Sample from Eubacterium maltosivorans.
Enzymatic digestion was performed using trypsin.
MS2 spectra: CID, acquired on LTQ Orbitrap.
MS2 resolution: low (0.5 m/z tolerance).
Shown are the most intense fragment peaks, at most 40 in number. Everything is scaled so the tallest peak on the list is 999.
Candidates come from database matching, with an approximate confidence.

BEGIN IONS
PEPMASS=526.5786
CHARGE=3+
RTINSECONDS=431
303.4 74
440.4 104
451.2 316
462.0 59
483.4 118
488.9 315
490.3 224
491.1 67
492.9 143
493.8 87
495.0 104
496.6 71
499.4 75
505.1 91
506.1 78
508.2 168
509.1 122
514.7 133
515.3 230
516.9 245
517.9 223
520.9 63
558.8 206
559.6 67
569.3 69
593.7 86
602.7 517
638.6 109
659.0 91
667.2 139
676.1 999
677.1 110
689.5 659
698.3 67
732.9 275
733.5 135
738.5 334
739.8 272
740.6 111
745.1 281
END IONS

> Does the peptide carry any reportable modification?
No.

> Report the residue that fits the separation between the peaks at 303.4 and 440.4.
Gap 137.0: histidine (H), residue mass 137.1.

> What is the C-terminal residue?
The residue is arginine (R).

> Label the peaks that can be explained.
* 303.4 = y3 +AGR
* 440.4 = y4 +H
* 569.3 = y5 +E
* 698.3 = y6 +E
* 490.3 = y9²⁺ +GSH
* 558.8 = y10²⁺ +H
* 602.7 = y11²⁺ +S
* 676.1 = y12²⁺ +F
* 451.2 = y12³⁺
* 732.9 = y13²⁺ +N
* 488.9 = y13³⁺
* 505.1 = b9²⁺
* 638.6 = b11²⁺ +EH
* 520.9 = precursor-H2O³⁺

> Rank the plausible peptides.
* LNFSHGSHEEHAGR, 99%

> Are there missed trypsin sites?
None were missed.

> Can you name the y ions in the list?
y3, y4, y5, y6, y9, y10, y11, y12 and y13.

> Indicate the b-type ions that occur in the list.
b9 and b11.

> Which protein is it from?
Pyruvate kinase (pyk, A0A4P9C721), residues 33 to 46.